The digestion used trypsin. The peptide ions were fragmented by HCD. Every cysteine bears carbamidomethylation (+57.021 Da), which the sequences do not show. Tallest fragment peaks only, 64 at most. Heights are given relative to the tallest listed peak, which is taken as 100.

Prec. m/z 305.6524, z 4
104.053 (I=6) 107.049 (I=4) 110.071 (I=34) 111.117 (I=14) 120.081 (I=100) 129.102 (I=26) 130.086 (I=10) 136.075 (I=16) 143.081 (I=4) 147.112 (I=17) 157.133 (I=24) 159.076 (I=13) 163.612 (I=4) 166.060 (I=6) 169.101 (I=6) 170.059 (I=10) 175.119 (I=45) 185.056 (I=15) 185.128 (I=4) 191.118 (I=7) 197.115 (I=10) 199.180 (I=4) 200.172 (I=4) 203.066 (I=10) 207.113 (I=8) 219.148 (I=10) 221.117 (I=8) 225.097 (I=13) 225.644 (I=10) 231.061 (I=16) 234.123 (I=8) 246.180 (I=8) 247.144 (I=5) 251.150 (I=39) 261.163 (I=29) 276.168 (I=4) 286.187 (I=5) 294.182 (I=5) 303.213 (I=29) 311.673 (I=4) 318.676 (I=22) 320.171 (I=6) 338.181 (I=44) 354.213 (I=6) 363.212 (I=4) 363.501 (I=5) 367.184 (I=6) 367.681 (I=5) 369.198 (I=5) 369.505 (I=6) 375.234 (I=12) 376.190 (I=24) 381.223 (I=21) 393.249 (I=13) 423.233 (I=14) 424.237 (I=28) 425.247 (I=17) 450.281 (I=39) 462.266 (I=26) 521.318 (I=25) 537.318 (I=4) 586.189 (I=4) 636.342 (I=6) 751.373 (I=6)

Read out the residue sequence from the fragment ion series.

The precursor is at m/z 305.6524, its charge is 4+, and its neutral mass is 1218.580 Da.

For the y series, read from the C-terminus and start from water plus a proton (19.018):
y1 175.119: +156.101 = R
y2 303.213: +128.094 = K
y3 450.281: +147.068 = F
y4 521.318: +71.037 = A
y5 636.342: +115.024 = D
y6 751.373: +115.031 = D
From the last y ion to the whole peptide (MH+): 468.21 = a stretch of undetermined residues

Here is the b series, read from the N-terminus and starting from a proton (1.007):
b2 251.150: +250.143 = tentatively H + L/I, order unknown
b3 338.181: +87.031 = S

Between the cleavages of b 338.181 and y 751.373, by the precursor mass: 131.04 = M

These singly charged ions give only part of the sequence: {250.143}SMDDAFKR.

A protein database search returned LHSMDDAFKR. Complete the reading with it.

The gap of 250.143 is LH, calculated 250.143.
Calculated mass 1218.582 Da; observed 1218.580 Da.

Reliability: 99%
Assigned peaks: immonium M (104.053), immonium H (110.071), immonium F (120.081), y1 (175.119), DD-CO internal (203.066), HS internal (225.097), y3 2+ (225.644), DD internal (231.061), b2 (251.150), y4 2+ (261.163), FK internal (276.168), y2-NH3 (286.187), y2 (303.213), y5 2+ (318.676), b3-H2O (320.171), b3 (338.181), y6-H2O 2+ (367.184), y9 3+ (369.505), y6 2+ (376.190), y3 (450.281), y4 (521.318), y5 (636.342), y6 (751.373)